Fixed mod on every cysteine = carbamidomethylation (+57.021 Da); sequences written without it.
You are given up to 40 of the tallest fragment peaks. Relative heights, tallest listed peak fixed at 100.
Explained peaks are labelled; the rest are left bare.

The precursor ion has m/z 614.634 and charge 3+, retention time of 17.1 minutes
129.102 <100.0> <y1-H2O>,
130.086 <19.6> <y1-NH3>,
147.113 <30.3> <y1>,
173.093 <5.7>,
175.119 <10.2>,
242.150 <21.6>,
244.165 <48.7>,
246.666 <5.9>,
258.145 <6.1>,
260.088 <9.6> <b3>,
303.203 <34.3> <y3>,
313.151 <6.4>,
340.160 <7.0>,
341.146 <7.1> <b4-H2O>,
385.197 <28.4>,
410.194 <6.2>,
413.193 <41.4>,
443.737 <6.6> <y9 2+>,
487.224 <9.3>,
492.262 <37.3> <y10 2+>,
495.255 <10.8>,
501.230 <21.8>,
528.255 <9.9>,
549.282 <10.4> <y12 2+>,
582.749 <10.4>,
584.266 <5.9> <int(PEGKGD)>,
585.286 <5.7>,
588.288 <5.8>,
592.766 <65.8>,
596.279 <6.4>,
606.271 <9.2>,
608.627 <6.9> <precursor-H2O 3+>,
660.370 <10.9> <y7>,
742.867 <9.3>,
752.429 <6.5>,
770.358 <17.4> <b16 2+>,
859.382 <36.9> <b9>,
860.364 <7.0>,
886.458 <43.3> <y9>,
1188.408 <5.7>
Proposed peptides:
1. GDSVKEEGGPPEGKGDGVK 90%
Monoisotopic mass: 1840.8803 Da | Matched intensity: 50% | Cleavages seen: 7 of 18 | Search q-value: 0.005 | Protein match: Filensin (BFSP1, Q06002) | Protein positions: 552-570 | Species: Bos taurus | Precursor neutral mass: 1840.880 Da | Residues the ladder does not order: G1-S3, V4-E7, P11-E12, G13-D16, G17-V18

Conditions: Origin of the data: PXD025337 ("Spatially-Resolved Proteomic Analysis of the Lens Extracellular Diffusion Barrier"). The analysed material came from Bos taurus. Sample details: material: lens cortex (laser capture microdissected). For digestion, trypsin was used. The instrument in this experiment was Q Exactive Plus; ions were fragmented by HCD.